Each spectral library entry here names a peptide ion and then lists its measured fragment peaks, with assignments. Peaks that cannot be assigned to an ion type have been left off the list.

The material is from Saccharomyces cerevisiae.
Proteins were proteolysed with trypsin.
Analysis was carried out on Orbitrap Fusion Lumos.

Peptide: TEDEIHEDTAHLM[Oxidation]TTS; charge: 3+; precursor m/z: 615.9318
  1258.551, 8 <y11+>
  1141.464, 17 <b10+>
  1121.485, 8 <y10+>
  820.856, 13 <b14++ 13C>
  820.355, 8 <b14++>
  811.344, 25 <b14-H2O++>
  808.348, 27 <y14++>
  799.348, 8 <y14-H2O++>
  776.361, 8 <y7+>
  769.823, 19 <b13++>
  760.823, 11 <b13-H2O++>
  741.835, 13 <y13-H2O++>
  725.316, 11 <b6+>
  696.301, 23 <b12++>
  687.315, 6 <y6-H2O+>
  639.764, 21 <b11++>
  629.773, 8 <y11++>
  495.220, 13 <int. DEIH>
  475.168, 11 <b4+>
  346.125, 10 <b3+>
  267.108, 12 <int. HE>
  245.076, 12 <int. ED>
  231.097, 43 <b2+>
  213.086, 7 <b2-H2O+>
  207.097, 12 <y2+>
  203.102, 100 <a2+>
  110.071, 28 <H immonium>
Reliability: confident, 99%

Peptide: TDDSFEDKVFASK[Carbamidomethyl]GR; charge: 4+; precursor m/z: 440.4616
  949.558, 6 <y8+>
  821.460, 39 <y7+>
  722.394, 100 <y6+>
  714.367, 22 <y12++>
  670.851, 31 <y11++>
  597.316, 27 <y10++>
  588.311, 16 <y10-H2O++>
  575.326, 69 <y5+>
  532.796, 24 <y9++>
  514.926, 6 <y13+++>
  504.288, 55 <y4+>
  476.581, 9 <y12+++>
  475.281, 13 <y8++>
  472.241, 7 <int. EDKV>
  447.569, 14 <y11+++>
  417.257, 14 <y3+>
  392.145, 5 <int. FED>
  361.700, 14 <y6++>
  318.093, 6 <int. DDS>
  300.083, 8 <int. DDS-H2O>
  288.166, 8 <y5++>
  277.119, 7 <int. FE>
  252.648, 7 <y4++>
  249.123, 5 <int. FE-CO>
  244.129, 10 <int. DK>
  235.108, 6 <int. SF>
  232.140, 14 <y2+>
  231.061, 23 <int. DD>
  217.082, 14 <b2+>
  207.112, 24 <int. SF-CO>
  203.066, 20 <int. DS>
  199.071, 6 <b2-H2O+>
  189.087, 22 <a2+>
  185.055, 17 <int. DS-H2O>
  175.119, 10 <y1+>
  175.071, 14 <int. DS-CO>
  120.081, 50 <F immonium>
Reliability: probable, 90%

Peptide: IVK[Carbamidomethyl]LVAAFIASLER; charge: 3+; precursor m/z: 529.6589
  1012.657, 2 <b9+>
  906.503, 2 <y8+>
  899.570, 36 <b8+>
  882.542, 4 <b8-NH3+>
  871.575, 4 <a8+>
  835.471, 8 <y7+>
  752.502, 39 <b7+>
  735.476, 6 <b7-NH3+>
  688.398, 33 <y6+>
  681.465, 11 <b6+>
  670.392, 3 <y6-H2O+>
  664.441, 4 <b6-NH3+>
  610.430, 6 <b5+>
  593.400, 3 <b5-NH3+>
  575.314, 100 <y5+>
  557.303, 5 <y5-H2O+>
  511.360, 4 <b4+>
  504.277, 47 <y4+>
  494.331, 2 <b4-NH3+>
  417.244, 6 <y3+>
  398.275, 3 <b3+>
  304.161, 4 <y2+>
  287.134, 2 <y2-NH3+>
  261.159, 2 <int. FI>
  233.165, 5 <int. FI-CO>
  213.159, 3 <b2+>
  185.164, 2 <a2+>
  185.128, 2 <int. IA>
  175.119, 7 <y1+>
  120.081, 27 <F immonium>
Reliability: probable, 90%